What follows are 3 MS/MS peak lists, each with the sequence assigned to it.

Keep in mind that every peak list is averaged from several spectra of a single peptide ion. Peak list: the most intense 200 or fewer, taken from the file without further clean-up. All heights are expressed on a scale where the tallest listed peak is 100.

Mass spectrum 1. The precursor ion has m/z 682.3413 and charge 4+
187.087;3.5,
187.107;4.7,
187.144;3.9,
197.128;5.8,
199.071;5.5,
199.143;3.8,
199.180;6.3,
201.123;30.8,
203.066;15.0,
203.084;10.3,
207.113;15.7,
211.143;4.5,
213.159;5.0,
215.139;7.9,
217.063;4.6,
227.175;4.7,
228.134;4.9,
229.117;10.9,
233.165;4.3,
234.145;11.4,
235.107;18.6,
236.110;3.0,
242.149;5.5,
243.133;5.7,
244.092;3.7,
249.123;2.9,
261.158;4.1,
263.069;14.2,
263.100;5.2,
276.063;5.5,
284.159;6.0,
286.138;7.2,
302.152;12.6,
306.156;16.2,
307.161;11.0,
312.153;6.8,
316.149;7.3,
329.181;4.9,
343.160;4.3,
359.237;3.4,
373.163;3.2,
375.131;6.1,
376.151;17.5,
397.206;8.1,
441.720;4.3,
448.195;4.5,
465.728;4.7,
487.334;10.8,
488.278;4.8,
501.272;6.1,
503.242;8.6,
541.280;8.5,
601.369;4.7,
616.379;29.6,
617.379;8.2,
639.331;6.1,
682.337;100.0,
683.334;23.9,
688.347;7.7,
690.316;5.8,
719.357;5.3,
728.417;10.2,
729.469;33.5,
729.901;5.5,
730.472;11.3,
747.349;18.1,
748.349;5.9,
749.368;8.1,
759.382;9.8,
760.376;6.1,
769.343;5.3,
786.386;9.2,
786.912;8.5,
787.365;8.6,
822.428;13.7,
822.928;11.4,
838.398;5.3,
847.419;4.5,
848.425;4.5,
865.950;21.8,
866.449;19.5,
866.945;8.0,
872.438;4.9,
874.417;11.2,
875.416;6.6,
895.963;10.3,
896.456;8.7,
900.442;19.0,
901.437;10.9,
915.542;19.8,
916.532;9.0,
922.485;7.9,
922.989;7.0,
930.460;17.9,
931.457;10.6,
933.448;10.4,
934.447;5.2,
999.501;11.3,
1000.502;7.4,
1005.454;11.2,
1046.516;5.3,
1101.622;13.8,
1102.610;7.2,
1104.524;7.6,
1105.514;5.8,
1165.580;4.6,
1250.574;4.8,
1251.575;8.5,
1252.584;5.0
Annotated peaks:
487.334: y_4
616.379: y_5
729.469: y_6
915.542: y_7
1101.622: y_8
895.963: y_14 2+
263.069: b_2
376.151: b_3
199.071: b_2-CH4SO
312.153: b_3-CH4SO
872.438: b_7-CH4SO
682.337: parent 4+
448.195: internal-FYH
690.316: internal-PTFDTQ
617.379: y_5 isotope
730.472: y_6 isotope
896.456: y_14 2+ isotope
916.532: y_7 isotope
1102.610: y_8 isotope
Likeliest peptide: M(+15.99)DIIFYHPTFDTQWWIEALRK
Est. probability: 0.99
Mods: oxidation on M1 | Formula: C130H184N30O33S | Monoisotopic mass: 2725.3363 Da | Cleavages seen: 8 of 20

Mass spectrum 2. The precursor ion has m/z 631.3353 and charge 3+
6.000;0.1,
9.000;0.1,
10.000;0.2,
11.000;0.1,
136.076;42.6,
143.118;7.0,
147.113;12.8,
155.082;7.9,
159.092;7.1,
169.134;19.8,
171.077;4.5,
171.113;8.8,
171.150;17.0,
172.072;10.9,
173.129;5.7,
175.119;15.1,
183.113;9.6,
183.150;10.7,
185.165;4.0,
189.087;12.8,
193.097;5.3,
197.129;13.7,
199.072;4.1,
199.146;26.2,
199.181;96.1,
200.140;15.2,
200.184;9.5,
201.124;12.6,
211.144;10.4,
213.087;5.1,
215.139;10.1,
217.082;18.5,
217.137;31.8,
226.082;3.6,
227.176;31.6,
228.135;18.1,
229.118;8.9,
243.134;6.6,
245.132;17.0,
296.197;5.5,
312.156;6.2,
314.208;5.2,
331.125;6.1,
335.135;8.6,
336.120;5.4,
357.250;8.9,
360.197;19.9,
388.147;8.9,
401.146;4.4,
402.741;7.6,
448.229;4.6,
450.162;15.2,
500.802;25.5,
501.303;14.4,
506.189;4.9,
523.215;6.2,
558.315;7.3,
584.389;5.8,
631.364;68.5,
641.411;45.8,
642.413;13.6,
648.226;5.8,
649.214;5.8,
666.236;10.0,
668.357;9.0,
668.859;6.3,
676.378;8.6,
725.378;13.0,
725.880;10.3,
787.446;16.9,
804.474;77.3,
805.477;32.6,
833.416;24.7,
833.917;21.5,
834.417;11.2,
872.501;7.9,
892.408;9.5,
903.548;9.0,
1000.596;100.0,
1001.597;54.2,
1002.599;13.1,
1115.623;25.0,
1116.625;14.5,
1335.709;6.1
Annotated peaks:
147.113: y_1
357.250: y_3
584.389: y_5
641.411: y_6
804.474: y_7
402.741: y_7 2+
903.548: y_8
1000.596: y_9
500.802: y_9 2+
1115.623: y_10
558.315: y_10 2+
1335.709: y_12
668.357: y_12 2+
725.378: y_13 2+
833.416: y_15 2+
227.176: b_2
314.208: b_3
892.408: b_8
787.446: y_7-NH3
296.197: b_3-H2O
199.181: a_2
169.134: internal-PV-CO
172.072: internal-NG
173.129: internal-LS-CO
183.113: internal-LS-H2O
183.150: internal-PL-CO
189.087: internal-SE-CO
197.129: internal-PV
199.072: internal-SE-H2O
201.124: internal-LS
211.144: internal-PL
213.087: internal-DP
217.082: internal-SE
312.156: internal-DPV
331.125: internal-SEN
335.135: internal-NGY
336.120: internal-GYD
360.197: internal-PVY
388.147: internal-SENG
448.229: internal-YGAR
450.162: internal-NGYD
136.076: immonium Y
200.184: a_2 isotope
501.303: y_9 2+ isotope
642.413: y_6 isotope
668.859: y_12 2+ isotope
725.880: y_13 2+ isotope
805.477: y_7 isotope
833.917: y_15 2+ isotope
834.417: y_15 2+ 2nd isotope
1001.597: y_9 isotope
1002.599: y_9 2nd isotope
1116.625: y_10 isotope
Likeliest peptide: LLSENGYDPVYGARPLK
Est. probability: 0.99
Mods: none | Formula: C86H134N22O26 | Monoisotopic mass: 1890.9840 Da | Cleavages seen: 12 of 16

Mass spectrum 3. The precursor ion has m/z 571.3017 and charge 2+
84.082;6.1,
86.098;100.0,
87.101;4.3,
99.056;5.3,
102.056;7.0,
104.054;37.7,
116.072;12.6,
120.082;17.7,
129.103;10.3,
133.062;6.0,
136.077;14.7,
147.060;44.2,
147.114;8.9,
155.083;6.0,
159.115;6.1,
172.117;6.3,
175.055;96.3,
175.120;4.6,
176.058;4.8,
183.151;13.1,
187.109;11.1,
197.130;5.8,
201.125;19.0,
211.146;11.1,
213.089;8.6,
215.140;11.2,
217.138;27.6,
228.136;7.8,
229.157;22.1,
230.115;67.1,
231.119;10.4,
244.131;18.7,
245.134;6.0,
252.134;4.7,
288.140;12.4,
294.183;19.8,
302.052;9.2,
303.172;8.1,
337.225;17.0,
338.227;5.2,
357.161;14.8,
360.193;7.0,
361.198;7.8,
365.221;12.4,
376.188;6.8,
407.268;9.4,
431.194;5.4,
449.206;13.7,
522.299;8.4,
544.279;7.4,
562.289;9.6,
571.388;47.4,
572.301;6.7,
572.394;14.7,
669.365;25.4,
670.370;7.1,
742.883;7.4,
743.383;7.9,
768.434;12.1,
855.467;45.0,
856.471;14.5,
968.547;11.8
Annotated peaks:
147.114: y_1
294.183: y_2
407.268: y_3
522.299: y_4
669.365: y_5
768.434: y_6
855.467: y_7
968.547: y_8
129.103: y_1-H2O
376.188: internal-FDI
449.206: internal-SVFD
84.082: immonium K-NH3
86.098: immonium L/I
104.054: immonium M
120.082: immonium F
87.101: immonium L/I isotope
670.370: y_5 isotope
856.471: y_7 isotope
Likeliest peptide: (+42.01)-MISVFDIFK
Est. probability: 0.99
Mods: acetylation on the N-terminus | Formula: C55H84N10O14S | Monoisotopic mass: 1140.5889 Da | Cleavages seen: 8 of 8

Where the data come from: Sampled organism(s): Escherichia coli. Fragmentation: HCD.